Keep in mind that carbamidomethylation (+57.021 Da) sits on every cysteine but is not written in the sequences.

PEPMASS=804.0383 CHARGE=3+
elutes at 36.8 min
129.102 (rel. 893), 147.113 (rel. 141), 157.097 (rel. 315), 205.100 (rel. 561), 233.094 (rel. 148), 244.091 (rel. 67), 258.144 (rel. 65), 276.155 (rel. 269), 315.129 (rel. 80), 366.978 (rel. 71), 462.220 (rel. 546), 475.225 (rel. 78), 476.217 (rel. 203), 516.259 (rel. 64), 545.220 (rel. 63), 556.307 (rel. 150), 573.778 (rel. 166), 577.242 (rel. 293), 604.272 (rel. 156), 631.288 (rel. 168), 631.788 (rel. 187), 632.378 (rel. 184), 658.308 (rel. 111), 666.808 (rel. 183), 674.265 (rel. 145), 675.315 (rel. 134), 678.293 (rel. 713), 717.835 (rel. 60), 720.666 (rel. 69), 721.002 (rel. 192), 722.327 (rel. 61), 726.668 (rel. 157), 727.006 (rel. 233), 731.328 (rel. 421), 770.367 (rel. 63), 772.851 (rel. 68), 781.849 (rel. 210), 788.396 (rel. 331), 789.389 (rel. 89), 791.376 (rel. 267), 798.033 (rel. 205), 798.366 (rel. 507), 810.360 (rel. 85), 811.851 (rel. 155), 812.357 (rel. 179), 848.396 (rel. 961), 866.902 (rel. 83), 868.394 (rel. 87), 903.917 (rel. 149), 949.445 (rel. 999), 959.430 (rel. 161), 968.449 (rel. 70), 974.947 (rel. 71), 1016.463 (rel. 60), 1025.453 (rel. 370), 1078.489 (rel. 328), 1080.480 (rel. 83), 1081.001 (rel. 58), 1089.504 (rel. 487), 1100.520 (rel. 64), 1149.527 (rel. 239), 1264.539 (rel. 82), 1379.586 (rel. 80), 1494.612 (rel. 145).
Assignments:
mz,ion
147.11,y1 +K
276.16,y2 +E
462.22,y4 +GE
577.24,y5 +D
678.29,y6 +T
791.38,y7 +L
848.40,y8 +G
949.45,y9 +T
475.23,y9 2+
1078.49,y10 +E
1149.53,y11 +A
1264.54,y12 +D
1379.59,y13 +D
1494.61,y14 +D
811.85,y15 2+ +K
868.39,y16 2+ +L
903.92,y17 2+ +A
1025.45,y19 2+ +DQ
1089.50,y20 2+ +K
726.67,y20 3+
233.09,b2 +TM
476.22,b4 +KD
604.27,b5 +Q
675.32,b6 +A
788.40,b7 +L
516.26,b9 2+ +KD
573.78,b10 2+ +D
631.29,b11 2+ +D
666.81,b12 2+ +A
731.33,b13 2+ +E
781.85,b14 2+ +T
810.36,b15 2+ +G
866.90,b16 2+ +L
974.95,b18 2+ +TD
129.10,y1-H2O
258.14,y2-H2O
959.43,y18-NH3 2+
1016.46,y19-H2O 2+
1081.00,y20-NH3 2+
722.33,b13-H2O 2+
772.85,b14-H2O 2+
205.10,a2
798.03,prec-H2O 3+
798.37,prec-NH3 3+
244.09,DQ internal
315.13,DQA internal
631.79,b11 2+ isotope
727.01,y20 3+ isotope
812.36,y15 2+ isotope
What it could be:
1. TMKDQALKDDDAETGLTDGEEK	99%
PTMs: none | Chemical formula: C97H160N26O43S | Theoretical neutral mass: 2409.0853 Da | Mass error: +3.2 ppm | Organism: Homo sapiens | Residues whose order the peaks leave open: T1-M2, G19-E20

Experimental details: The analysed material came from Homo sapiens. Proteins were proteolysed with trypsin. Fragmentation: HCD.